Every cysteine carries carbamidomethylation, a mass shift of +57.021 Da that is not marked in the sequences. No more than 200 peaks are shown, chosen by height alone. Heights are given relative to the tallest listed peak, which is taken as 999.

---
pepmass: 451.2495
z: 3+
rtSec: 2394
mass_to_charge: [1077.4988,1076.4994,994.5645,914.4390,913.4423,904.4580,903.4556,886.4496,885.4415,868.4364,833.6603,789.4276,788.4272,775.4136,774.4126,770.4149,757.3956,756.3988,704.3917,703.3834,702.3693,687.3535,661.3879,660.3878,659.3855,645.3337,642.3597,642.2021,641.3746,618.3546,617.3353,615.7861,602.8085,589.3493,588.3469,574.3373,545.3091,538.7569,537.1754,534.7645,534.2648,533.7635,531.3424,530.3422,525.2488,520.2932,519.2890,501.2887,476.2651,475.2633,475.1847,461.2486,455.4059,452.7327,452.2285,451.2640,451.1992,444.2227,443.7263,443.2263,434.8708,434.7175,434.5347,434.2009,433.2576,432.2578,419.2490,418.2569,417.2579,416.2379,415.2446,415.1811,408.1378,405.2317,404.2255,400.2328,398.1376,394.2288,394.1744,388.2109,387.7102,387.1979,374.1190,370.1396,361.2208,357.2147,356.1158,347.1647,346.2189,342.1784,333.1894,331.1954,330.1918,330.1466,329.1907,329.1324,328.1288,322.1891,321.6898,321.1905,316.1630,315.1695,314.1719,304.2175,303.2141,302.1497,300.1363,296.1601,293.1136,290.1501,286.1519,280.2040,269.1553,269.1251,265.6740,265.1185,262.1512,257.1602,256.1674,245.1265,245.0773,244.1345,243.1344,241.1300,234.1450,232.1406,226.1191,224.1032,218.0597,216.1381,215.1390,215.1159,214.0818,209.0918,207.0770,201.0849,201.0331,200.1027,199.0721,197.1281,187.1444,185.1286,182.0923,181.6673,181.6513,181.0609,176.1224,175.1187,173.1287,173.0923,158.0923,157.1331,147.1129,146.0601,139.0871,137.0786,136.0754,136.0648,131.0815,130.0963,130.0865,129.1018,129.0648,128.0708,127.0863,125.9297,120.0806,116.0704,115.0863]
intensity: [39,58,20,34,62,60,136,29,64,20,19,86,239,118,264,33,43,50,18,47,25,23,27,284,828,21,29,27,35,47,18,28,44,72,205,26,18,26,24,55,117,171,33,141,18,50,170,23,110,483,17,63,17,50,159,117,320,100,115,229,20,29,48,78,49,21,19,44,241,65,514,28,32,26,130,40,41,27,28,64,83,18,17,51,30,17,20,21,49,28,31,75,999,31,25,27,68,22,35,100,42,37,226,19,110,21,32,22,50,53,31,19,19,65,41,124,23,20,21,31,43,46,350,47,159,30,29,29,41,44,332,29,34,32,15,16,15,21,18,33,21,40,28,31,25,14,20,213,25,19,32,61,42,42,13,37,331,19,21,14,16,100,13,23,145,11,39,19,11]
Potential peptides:
* KKNDFTVSAVSR [90%]
Modifications: none | Formula: C58H98N18O19 | Calculated monoisotopic mass: 1350.7256 Da | Intensity explained: 8% | Bond coverage: 7 of 11 | Source protein: Cell division protein CrgA (crgA, P9WP57) | Species: Mycobacterium tuberculosis
Matched peaks: Imm-F 120.0806; b2^2 129.1018; y1-NH3 158.0923; y1 175.1187; y1 iso1 176.1224; y2-NH3 245.1265; y2 262.1512; y3 361.2208; y4 432.2578; y5 519.2890; y5 iso1 520.2932; y6 618.3546; y7-NH3 702.3693; b8-NH3 903.4556; b8-NH3 iso1 904.4580
Looks chimeric with: IEAIAATGR (2+, m/z 451.26): y2 232.1406; b2 243.1344; b3 314.1719; y3 333.1894; y4 404.2255; y5 475.2633; y6 588.3469; y7 659.3855; y8 788.4272

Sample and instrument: The biological material was derived from Mycobacterium tuberculosis H37Rv. Digestion protease: trypsin. The experiment used Orbitrap Eclipse as its mass spectrometer.